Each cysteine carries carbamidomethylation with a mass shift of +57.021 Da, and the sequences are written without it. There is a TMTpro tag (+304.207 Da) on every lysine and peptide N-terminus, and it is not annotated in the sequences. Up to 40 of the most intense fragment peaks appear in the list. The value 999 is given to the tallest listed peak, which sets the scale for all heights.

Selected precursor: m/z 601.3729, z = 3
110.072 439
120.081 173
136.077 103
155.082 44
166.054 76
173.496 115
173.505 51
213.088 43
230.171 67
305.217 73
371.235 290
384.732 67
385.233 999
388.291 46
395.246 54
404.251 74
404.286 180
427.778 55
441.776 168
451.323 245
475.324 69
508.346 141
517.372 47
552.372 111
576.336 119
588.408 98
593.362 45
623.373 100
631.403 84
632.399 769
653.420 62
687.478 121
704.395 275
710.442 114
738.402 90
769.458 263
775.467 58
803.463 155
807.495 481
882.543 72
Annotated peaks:
b(4)^2+ 385.233
b(3) 632.399
y(5) 807.495
Imm-H 110.072
b(4) 769.458
y(1) 451.323
b(1) 404.286
b(5)^2+ 441.776
y(4) 710.442
y(2) 552.372
y(5)^2+ 404.251
cleaved tag 305.217
b(5) 882.543
y(3) 653.420
y(5)-H2O^2+ 395.246
b(2) 517.372
int(PG) 155.082
Peptide call: VLDHLIPGTTK 99%
Modifications: only the fixed ones
Elemental formula: C70[13C]14H142N16[15N]4O22
Calculated monoisotopic mass: 1801.0959 Da
Intensity explained: 63%
Bond coverage: 10 of 10
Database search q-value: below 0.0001
Protein: Mitochondrial inner membrane protein Mpv17 (Mpv17, P19258)
Species: Mus musculus

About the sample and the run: Source organism: Mus musculus. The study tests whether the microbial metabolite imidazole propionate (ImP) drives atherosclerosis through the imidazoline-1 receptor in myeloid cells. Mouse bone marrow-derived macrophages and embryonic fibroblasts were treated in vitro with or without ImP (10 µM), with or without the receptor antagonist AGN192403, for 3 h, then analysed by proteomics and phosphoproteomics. Digestion of the proteins employed trypsin. The instrument was Orbitrap Fusion, and the fragmentation method was HCD.